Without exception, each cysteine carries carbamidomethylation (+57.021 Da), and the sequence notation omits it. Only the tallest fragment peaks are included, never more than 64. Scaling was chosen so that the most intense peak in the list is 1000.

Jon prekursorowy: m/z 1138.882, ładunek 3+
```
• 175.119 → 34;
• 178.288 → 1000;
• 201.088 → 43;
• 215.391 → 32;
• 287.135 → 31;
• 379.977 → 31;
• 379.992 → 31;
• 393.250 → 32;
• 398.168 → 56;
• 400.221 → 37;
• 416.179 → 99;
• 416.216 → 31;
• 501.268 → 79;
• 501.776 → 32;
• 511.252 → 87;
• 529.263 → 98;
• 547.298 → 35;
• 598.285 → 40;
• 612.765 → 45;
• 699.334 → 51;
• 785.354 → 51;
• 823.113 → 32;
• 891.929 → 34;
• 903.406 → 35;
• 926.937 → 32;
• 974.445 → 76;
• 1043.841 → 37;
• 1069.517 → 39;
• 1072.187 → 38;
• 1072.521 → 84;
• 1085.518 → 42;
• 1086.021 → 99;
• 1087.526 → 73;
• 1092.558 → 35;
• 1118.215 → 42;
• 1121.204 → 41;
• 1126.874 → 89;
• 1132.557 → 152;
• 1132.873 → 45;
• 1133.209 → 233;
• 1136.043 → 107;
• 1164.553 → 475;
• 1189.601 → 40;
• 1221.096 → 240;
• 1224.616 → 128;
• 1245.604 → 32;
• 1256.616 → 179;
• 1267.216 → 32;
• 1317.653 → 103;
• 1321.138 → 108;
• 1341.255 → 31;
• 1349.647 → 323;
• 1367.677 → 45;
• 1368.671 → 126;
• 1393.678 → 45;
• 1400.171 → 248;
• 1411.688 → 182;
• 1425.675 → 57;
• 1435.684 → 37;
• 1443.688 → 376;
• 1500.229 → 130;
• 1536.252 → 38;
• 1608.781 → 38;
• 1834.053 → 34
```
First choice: AESGALSTGEAIGTGMSILVM[Oxidation]VVQSW[Dioxidation]EDESRR, 35%; something unlisted, 65%
Neutral mass: 3413.624 Da
Peak annotations:
y1 175.119
b2 201.088
b5-H2O 398.168
b5 416.179
a6 501.268
b6-H2O 511.252
b6 529.263
y4 547.298
b7-H2O 598.285
y9 2+ 612.765
b8-H2O 699.334
y12 2+ 785.354
b10 903.406
b11 974.445
b12-H2O 1069.517
y30 3+ 1072.187
y30 3+ iso1 1072.521
y18 2+ 1085.518
y18 2+ iso1 1086.021
b12 1087.526
y20-CH4SO 2+ 1132.557
prec-H2O 3+ 1132.873
prec-NH3 3+ 1133.209
y19 2+ 1136.043
y20 2+ 1164.553
y21 2+ 1221.096
y22-CH4SO 2+ 1224.616
b14 1245.604
y22 2+ 1256.616
y24-CH4SO 2+ 1317.653
y23 2+ 1321.138
y24 2+ 1349.647
y25 2+ 1400.171
y26-CH4SO 2+ 1411.688
y26 2+ 1443.688
y27 2+ 1500.229

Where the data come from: The sample is from Escherichia coli. enzyme=trypsin. For these measurements the instrument was Orbitrap Fusion Lumos and fragmentation was done by HCD.